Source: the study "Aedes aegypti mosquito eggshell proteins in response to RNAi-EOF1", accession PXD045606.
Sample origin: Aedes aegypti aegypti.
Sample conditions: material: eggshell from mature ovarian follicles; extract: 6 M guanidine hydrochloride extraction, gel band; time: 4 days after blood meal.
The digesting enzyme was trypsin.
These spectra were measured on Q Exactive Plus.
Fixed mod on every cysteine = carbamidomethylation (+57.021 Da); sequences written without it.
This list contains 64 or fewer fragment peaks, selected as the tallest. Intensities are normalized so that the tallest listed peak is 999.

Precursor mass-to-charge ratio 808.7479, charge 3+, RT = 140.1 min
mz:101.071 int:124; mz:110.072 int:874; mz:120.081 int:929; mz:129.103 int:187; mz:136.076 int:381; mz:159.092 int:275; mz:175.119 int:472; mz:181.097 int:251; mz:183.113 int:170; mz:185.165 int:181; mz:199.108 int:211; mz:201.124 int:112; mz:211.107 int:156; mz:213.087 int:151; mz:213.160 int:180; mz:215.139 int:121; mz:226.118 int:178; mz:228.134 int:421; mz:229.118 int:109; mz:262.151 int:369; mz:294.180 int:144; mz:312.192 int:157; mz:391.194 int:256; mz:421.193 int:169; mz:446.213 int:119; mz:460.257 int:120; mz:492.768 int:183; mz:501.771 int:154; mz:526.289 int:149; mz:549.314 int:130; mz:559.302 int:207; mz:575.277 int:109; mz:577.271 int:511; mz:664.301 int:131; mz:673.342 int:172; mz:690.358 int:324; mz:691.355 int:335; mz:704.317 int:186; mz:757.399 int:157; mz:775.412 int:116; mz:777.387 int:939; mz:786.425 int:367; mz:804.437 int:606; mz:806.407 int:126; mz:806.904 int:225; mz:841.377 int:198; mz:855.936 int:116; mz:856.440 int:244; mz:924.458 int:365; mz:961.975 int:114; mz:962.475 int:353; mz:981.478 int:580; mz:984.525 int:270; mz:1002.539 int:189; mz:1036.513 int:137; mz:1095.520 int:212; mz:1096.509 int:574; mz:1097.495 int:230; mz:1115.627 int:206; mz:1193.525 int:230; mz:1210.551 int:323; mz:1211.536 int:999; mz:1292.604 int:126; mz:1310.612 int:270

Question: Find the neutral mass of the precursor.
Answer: 2423.222 Da, i.e. (m/z − 1.00728) × 3.

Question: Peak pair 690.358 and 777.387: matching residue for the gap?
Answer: Delta = 87.029; match: serine (S) (residue mass 87.032).

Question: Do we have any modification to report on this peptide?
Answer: No modification to report.

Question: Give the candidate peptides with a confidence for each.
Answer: LNPQHTIPTLVDNGFSLWESR (99%)

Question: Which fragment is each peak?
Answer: 101.071 (Imm-Q); 110.072 (Imm-H); 120.081 (Imm-F); 159.092 (Imm-W); 175.119 (y1); 181.097 (int PT-H2O); 183.113 (int SL-H2O); 185.165 (int LV-CO); 199.108 (int PT); 201.124 (int SL); 211.107 (b2-NH3); 213.160 (int LV); 215.139 (int TI); 226.118 (int PQ); 228.134 (b2); 262.151 (y2); 294.180 (int TIP-H2O); 312.192 (int TIP); 391.194 (y3); 492.768 (b9-H2O(2+)); 501.771 (b9(2+)); 526.289 (int PTLVD); 549.314 (b10-H2O(2+)); 577.271 (y4); 673.342 (b6-H2O); 690.358 (y5); 691.355 (b6); 777.387 (y6); 786.425 (b7-H2O); 804.437 (b7); 924.458 (y7); 981.478 (y8); 984.525 (b9-H2O); 1002.539 (b9); 1095.520 (y9); 1115.627 (b10); 1193.525 (y10-NH3); 1210.551 (y10); 1292.604 (y11-NH3)